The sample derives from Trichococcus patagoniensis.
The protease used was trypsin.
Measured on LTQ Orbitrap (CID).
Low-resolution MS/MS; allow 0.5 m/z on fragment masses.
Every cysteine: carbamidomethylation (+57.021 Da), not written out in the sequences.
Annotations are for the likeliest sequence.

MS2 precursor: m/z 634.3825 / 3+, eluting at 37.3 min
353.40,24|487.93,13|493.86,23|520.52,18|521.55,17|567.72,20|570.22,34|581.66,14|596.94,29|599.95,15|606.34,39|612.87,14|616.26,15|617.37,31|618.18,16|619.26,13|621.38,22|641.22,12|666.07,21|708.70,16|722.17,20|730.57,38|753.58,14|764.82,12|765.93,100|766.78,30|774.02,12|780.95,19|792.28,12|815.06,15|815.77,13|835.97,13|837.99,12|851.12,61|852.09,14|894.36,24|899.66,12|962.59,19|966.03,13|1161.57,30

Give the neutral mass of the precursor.
Computed: 1900.126 Da. Method: (m/z − 1.00728) × 3.

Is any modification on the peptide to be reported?
No modifications to list.

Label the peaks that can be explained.
* 567.72 = y17^3
* 570.22 = b6
* 581.66 = y11^2
* 641.22 = b7
* 730.57 = y14^2
* 765.93 = y15^2
* 815.77 = y16^2
* 851.12 = y17^2
* 894.36 = y18^2
* 1161.57 = y11

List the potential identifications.
1. ISAVAQAVPVGSILTPHLK 99%